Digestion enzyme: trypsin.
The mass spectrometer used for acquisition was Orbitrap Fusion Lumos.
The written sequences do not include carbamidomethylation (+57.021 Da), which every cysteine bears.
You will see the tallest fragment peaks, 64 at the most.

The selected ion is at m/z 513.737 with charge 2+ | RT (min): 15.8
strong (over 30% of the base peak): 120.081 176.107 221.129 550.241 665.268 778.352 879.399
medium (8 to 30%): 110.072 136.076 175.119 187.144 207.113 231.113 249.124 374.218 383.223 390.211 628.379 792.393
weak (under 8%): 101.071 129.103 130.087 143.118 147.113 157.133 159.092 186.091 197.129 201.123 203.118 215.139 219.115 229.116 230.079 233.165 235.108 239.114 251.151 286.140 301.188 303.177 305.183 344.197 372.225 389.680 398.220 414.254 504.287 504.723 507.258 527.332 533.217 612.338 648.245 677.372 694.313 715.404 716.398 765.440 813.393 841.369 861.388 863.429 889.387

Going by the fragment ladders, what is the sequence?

Taking the precursor at m/z 513.737 with its charge of 2+, we get a neutral mass of 1025.459 Da.

Series: y; read from: C-terminus; start: water plus a proton (19.018):
y1 175.119: +156.101 = R
y? 303.177: +128.058 = a gap consistent with Q, or A + G
y? 390.211: +87.034 = S
y? 550.241: +160.030 = C(+57.02)
y? 665.268: +115.027 = D
y? 778.352: +113.084 = L/I
y? 879.399: +101.047 = T
Remaining mass between the last y ion and MH+: 147.07 = F

So far the sequence reads FTLDCS<128.058>R, with masses in place of the unread parts. I and L are not distinguished.

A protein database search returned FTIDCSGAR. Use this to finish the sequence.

- GA: calculated 128.059, observed 128.058
Peptide mass: 1025.460 Da (calculated).

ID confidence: 0.99
Annotation: 175.12 = y1; 303.18 = y3; 390.21 = y4; 550.24 = y5; 665.27 = y6; 778.35 = y7; 389.68 = y7^2; 879.40 = y8; 249.12 = b2; 533.22 = y5-NH3; 648.25 = y6-NH3; 861.39 = y8-H2O; 231.11 = b2-H2O; 344.20 = b3-H2O; 221.13 = a2; 187.14 = int. TI-CO; 197.13 = int. TI-H2O; 201.12 = int. ID-CO; 215.14 = int. TI; 229.12 = int. ID; 120.08 = imm(F)